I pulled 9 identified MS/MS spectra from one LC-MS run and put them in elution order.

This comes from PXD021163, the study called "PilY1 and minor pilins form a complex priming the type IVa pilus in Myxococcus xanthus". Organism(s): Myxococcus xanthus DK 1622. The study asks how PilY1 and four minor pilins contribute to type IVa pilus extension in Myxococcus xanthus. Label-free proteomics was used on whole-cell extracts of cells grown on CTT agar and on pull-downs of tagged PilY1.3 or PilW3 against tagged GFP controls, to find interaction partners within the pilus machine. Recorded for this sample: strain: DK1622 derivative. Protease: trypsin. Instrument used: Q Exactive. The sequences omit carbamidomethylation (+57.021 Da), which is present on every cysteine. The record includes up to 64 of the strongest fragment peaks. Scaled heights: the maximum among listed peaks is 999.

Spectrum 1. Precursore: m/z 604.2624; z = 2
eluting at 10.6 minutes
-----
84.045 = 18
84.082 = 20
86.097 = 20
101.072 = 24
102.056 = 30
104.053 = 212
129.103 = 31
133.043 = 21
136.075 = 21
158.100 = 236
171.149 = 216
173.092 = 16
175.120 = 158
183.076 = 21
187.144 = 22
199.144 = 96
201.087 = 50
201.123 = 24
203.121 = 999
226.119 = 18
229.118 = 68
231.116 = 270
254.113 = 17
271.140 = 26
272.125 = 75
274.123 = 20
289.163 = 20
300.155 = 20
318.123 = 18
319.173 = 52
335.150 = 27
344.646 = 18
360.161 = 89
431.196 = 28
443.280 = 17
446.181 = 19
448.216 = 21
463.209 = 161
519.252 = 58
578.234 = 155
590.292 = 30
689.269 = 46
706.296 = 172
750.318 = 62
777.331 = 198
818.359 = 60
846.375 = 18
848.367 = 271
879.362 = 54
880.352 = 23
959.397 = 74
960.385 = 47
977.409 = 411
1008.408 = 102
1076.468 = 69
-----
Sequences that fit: {"MVEAAQDQCR": "99%"}
Calculated mass: 1206.5121 Da
Order taken from the database: none
Assigned peaks: 203.12 is a2, 977.41 is y8, 848.37 is y7, 231.12 is b2, 104.05 is M immonium, 777.33 is y6, 706.30 is y5, 463.21 is y3, 175.12 is y1, 578.23 is y4, 360.16 is b3, 272.13 is int EAA, 959.40 is y8-H2O, 1076.47 is y9, 229.12 is int VE, 201.09 is int EA, 960.39 is y8-NH3, 689.27 is y5-NH3, 102.06 is E immonium, 431.20 is b4, 335.15 is y2, 271.14 is int AAQ, 101.07 is Q immonium, 201.12 is int VE-CO, 133.04 is C(cam) immonium, 183.08 is int EA-H2O, 300.16 is int VEA, 446.18 is y3-NH3, 84.05 is E-H2O immonium, 344.65 is y5-H2O^2, 318.12 is y2-NH3, 254.11 is int EAA-H2O, 173.09 is int EA-CO

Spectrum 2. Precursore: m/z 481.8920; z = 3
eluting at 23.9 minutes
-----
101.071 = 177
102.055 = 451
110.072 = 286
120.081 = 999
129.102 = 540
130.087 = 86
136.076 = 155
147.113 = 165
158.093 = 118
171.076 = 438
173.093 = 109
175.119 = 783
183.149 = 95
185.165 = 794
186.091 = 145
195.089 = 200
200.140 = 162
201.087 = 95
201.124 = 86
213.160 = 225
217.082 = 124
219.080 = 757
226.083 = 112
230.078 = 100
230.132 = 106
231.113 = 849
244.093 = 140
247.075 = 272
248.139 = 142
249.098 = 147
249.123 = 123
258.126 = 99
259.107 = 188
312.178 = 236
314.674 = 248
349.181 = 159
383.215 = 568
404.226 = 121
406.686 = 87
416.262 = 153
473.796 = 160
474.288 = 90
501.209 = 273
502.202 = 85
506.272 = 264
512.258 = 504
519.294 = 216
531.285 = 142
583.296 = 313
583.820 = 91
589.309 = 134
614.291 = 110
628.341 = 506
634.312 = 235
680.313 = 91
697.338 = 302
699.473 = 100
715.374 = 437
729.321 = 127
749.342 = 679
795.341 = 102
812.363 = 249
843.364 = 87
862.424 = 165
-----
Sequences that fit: {"QFENLDNAEAHR": "99%"}
Calculated mass: 1442.6539 Da
Order taken from the database: Q1-L5
Assigned peaks: 120.08 is F immonium, 175.12 is y1, 383.22 is y3, 512.26 is y4, 102.06 is E immonium, 583.30 is y5, 697.34 is y6, 110.07 is H immonium, 501.21 is b4-H2O, 812.36 is y7, 312.18 is y2, 259.11 is b2-NH3, 101.07 is a1, 248.14 is a2, 729.32 is b6-H2O, 158.09 is y1-NH3, 614.29 is b5-H2O, 795.34 is y7-NH3, 258.13 is b2-H2O, 680.31 is y6-NH3, 843.36 is b7-H2O, 406.69 is y7^2

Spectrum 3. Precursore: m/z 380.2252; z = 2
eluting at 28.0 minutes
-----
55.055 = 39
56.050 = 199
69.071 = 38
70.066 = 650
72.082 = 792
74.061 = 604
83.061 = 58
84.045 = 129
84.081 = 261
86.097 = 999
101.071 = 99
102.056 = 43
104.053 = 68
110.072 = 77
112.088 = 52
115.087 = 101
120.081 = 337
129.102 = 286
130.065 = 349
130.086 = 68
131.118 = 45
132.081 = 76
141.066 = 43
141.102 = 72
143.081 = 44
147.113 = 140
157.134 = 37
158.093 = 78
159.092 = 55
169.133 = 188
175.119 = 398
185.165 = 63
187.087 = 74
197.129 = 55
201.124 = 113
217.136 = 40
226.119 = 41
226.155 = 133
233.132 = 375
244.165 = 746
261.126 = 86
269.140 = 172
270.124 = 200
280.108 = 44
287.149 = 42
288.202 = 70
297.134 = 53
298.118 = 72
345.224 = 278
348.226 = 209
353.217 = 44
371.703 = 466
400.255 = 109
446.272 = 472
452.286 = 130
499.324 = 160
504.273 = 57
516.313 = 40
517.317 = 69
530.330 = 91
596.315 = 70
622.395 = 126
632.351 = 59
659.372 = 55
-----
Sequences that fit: {"M[Oxidation]IVGVPK": "99%"}
Calculated mass: 758.4360 Da
Order taken from the database: M1-I2, G4-V5
Assigned peaks: 86.10 is L/I immonium, 72.08 is V immonium, 244.17 is y2, 70.07 is P immonium, 233.13 is a2, 129.10 is y1-H2O, 84.08 is K-NH3 immonium, 348.23 is precursor-CH4SO^2, 499.32 is y5, 147.11 is y1, 226.16 is y2-H2O, 452.29 is b5-CH4SO, 400.26 is y4, 261.13 is b2, 130.09 is y1-NH3, 104.05 is M immonium, 197.13 is b2-CH4SO, 353.22 is b4-CH4SO

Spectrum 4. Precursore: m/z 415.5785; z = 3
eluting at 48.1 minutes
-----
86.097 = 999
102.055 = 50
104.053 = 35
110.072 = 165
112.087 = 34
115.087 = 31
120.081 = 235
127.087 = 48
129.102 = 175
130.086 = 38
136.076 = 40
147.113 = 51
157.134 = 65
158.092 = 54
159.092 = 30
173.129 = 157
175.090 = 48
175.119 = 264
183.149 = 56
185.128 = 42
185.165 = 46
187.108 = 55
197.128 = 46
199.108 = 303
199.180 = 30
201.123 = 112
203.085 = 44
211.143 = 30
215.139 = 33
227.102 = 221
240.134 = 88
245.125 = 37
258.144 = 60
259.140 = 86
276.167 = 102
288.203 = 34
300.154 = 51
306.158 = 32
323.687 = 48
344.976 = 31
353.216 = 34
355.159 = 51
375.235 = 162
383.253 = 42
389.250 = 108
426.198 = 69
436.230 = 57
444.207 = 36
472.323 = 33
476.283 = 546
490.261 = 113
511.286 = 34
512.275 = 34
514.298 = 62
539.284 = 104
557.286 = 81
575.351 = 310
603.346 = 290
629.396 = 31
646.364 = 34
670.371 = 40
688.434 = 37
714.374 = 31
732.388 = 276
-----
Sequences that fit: {"EKDAIIVSLTR": "99%"}
Calculated mass: 1243.7136 Da
Order taken from the database: E1-K2, D3-A4
Assigned peaks: 86.10 is L/I immonium, 476.28 is y4, 575.35 is y5, 175.12 is y1, 173.13 is int SL-CO, 201.12 is int SL, 389.25 is y3, 539.28 is b5-H2O, 276.17 is y2, 240.13 is b2-H2O, 259.14 is y2-NH3, 557.29 is b5, 426.20 is b4-H2O, 157.13 is int AI-CO, 258.14 is b2, 187.11 is int VS, 158.09 is y1-NH3, 355.16 is b3-H2O, 300.15 is int DAI, 102.06 is a1, 197.13 is int LT-H2O, 185.13 is int AI, 670.37 is b6, 688.43 is y6, 444.21 is b4, 112.09 is R-NH3 immonium, 215.14 is int LT

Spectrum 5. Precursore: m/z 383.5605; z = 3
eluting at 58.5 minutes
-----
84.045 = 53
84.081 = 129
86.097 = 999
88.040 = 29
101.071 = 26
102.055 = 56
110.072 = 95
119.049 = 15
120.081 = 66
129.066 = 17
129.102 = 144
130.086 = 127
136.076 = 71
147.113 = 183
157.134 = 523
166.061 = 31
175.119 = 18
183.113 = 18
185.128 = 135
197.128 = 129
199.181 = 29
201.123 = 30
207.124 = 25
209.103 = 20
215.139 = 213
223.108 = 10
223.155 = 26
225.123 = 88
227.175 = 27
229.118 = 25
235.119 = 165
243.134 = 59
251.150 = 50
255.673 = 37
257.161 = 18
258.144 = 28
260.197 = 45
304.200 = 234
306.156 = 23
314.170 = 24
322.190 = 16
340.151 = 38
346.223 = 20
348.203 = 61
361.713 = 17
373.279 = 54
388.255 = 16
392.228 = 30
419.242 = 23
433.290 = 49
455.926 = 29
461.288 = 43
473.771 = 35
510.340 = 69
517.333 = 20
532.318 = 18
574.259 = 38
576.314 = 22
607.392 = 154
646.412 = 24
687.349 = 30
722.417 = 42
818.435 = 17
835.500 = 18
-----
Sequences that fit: {"ALELDPHLLK": "99%"}
Calculated mass: 1147.6601 Da
Order taken from the database: A1-L2
Assigned peaks: 86.10 is L/I immonium, 157.13 is a2, 304.20 is y5^2, 215.14 is int LE-CO, 147.11 is y1, 235.12 is int PH, 607.39 is y5, 129.10 is y1-H2O, 185.13 is b2, 84.08 is K-NH3 immonium, 130.09 is y1-NH3, 110.07 is H immonium, 225.12 is int LE-H2O, 510.34 is y4, 348.20 is int PHL, 243.13 is int LE, 102.06 is E immonium, 373.28 is y3, 84.05 is E-H2O immonium, 251.15 is int HL, 260.20 is y2, 461.29 is int PHLL, 722.42 is y6, 255.67 is y4^2, 473.77 is y8-H2O^2, 201.12 is int LD-CO, 199.18 is int LL-CO, 88.04 is D immonium, 227.18 is int LL, 223.16 is int HL-CO, 207.12 is int PH-CO, 229.12 is int LD, 314.17 is b3, 835.50 is y7, 361.71 is y6^2

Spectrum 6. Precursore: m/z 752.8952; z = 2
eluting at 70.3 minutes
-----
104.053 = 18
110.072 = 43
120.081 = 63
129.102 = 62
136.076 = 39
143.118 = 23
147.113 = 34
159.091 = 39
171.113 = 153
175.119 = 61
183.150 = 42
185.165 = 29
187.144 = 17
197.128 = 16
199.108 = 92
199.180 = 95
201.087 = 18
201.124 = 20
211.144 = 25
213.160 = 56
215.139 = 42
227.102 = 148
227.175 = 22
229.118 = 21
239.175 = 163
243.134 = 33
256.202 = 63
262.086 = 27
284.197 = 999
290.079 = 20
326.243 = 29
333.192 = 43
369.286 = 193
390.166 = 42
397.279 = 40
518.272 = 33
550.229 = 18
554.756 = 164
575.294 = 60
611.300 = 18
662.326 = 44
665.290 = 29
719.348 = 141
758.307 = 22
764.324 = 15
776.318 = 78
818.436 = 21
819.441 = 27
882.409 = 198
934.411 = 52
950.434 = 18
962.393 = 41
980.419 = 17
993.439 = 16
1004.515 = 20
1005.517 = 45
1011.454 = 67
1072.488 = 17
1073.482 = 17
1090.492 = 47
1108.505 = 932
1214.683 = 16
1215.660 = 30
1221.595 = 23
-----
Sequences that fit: {"LGLIPEYGSGGQWK": "99%"}
Calculated mass: 1503.7722 Da
Order taken from the database: L1-G2, G11-Q12
Assigned peaks: 284.20 is b3, 1108.51 is y10, 882.41 is y8, 369.29 is a4, 554.76 is y10^2, 171.11 is b2, 227.10 is int PE, 719.35 is y7, 199.18 is int LI-CO, 199.11 is int PE-CO, 1011.45 is y9, 256.20 is a3, 129.10 is y1-H2O, 575.29 is y5, 1090.49 is y10-H2O, 662.33 is y6, 333.19 is y2, 183.15 is int IP-CO, 390.17 is int PEY, 397.28 is b4, 159.09 is W immonium, 136.08 is Y immonium, 147.11 is y1, 518.27 is y4, 211.14 is int IP, 143.12 is a2, 1221.60 is y11, 227.18 is int LI, 611.30 is y11^2, 993.44 is y9-H2O

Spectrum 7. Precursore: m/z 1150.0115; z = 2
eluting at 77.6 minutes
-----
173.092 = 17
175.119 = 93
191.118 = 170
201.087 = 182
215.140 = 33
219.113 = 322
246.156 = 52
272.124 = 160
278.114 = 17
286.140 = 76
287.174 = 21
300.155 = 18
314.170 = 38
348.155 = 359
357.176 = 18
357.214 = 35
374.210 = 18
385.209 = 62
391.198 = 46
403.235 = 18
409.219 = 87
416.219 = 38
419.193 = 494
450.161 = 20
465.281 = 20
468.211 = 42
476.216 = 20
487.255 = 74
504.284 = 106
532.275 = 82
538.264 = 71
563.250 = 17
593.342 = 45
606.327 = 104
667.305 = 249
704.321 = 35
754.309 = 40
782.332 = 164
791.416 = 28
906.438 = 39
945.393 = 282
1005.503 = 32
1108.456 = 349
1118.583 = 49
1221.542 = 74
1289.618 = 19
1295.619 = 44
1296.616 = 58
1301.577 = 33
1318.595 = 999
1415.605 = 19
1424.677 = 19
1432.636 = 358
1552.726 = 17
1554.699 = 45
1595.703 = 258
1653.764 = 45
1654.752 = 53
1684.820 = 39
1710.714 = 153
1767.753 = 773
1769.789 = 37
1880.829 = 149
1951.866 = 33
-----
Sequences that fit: {"FAEAIGDYNPIYYDEEYAR": "99%"}
Calculated mass: 2298.0117 Da
Order taken from the database: F1-A2
Assigned peaks: 1318.60 is y10, 1767.75 is y14, 419.19 is b4, 348.16 is b3, 1432.64 is y11, 1108.46 is y8, 219.11 is b2, 945.39 is y7, 1595.70 is y12, 667.31 is y5, 201.09 is int AE, 191.12 is a2, 782.33 is y6, 272.12 is int AEA, 1710.71 is y13, 1880.83 is y15, 504.28 is a5, 175.12 is y1, 409.22 is y3, 532.28 is b5, 286.14 is int IGD, 1221.54 is y9, 538.26 is y4, 385.21 is int AEAI, 246.16 is y2, 391.20 is a4, 314.17 is int EAI, 704.32 is b7, 1951.87 is y16, 1301.58 is y10-NH3, 450.16 is int GDYN, 1415.61 is y11-NH3, 374.21 is int PIY, 357.18 is int AIGD, 173.09 is int AE-CO, 278.11 is int YN

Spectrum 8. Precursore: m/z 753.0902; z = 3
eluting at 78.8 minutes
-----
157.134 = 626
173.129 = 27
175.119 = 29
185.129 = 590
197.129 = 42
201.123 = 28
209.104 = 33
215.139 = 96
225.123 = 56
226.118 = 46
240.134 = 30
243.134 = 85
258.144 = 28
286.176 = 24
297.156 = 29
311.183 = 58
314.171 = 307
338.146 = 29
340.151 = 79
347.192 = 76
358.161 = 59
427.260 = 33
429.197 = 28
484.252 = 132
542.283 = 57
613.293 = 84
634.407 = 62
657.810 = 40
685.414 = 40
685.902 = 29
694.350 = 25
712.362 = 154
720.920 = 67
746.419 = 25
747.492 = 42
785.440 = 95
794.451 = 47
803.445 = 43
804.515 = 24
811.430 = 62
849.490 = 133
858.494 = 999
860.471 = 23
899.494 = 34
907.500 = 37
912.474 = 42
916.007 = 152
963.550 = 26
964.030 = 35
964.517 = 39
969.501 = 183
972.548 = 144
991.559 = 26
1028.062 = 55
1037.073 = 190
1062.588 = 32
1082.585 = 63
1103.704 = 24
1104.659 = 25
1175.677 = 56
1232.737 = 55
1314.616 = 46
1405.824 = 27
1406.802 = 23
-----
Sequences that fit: {"ALELDPGRPLLLGTVVEHAEK": "99%"}
Calculated mass: 2256.2478 Da
Order taken from the database: A1-L2, P6-L10, E20-K21
Assigned peaks: 858.49 is y16^2, 157.13 is a2, 185.13 is b2, 314.17 is b3, 1037.07 is y19^2, 969.50 is y9, 712.36 is y6, 916.01 is y17^2, 972.55 is y18^2, 849.49 is y16-H2O^2, 484.25 is y4, 215.14 is int LE-CO, 243.13 is int LE, 613.29 is y5, 340.15 is int ELD-H2O, 347.19 is y3, 1082.59 is y10, 634.41 is int PGRPLL, 811.43 is y7, 358.16 is int ELD, 311.18 is int PGR, 542.28 is b5, 225.12 is int LE-H2O, 1175.68 is b11, 1028.06 is y19-H2O^2, 912.47 is y8, 907.50 is y17-NH3^2, 964.03 is y18-NH3^2, 427.26 is b4, 209.10 is int HA, 1062.59 is b10, 338.15 is int EHA, 201.12 is int TV, 258.14 is y2-H2O, 173.13 is int TV-CO, 991.56 is b19^2, 963.55 is y18-H2O^2, 694.35 is y6-H2O, 286.18 is a3

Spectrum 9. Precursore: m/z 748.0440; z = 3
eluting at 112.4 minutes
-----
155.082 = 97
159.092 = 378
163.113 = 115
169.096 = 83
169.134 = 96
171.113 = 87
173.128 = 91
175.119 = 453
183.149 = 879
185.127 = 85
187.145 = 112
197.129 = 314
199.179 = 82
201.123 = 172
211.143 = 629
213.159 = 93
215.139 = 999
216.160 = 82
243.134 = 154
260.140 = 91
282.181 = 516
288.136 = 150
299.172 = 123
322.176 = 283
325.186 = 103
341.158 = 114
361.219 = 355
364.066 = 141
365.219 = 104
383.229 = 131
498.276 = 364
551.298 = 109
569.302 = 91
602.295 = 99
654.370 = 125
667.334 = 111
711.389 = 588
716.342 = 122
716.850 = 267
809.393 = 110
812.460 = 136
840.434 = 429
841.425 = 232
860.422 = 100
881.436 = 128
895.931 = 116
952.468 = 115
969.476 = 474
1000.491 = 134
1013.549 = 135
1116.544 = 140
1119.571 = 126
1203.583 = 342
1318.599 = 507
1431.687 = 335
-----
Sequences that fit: {"ELPLATWLDSFEEGGVHSVR": "99%"}
Calculated mass: 2241.1066 Da
Order taken from the database: E1-L2, P3-T6, S18-V19
Assigned peaks: 215.14 is a2, 183.15 is int LP-CO, 211.14 is int LP, 711.39 is y7, 282.18 is int PLA, 1318.60 is y12, 969.48 is y9, 175.12 is y1, 840.43 is y8, 159.09 is W immonium, 498.28 is y4, 361.22 is y3, 1203.58 is y11, 1431.69 is y13, 322.18 is b3-H2O, 243.13 is b2, 288.14 is int TW, 1116.54 is y10, 1000.49 is y18^2, 383.23 is int PLAT, 654.37 is y6, 299.17 is y5^2, 716.34 is y13^2, 667.33 is y18^3, 809.39 is y14^2, 602.30 is y11^2, 260.14 is int TW-CO, 185.13 is int LA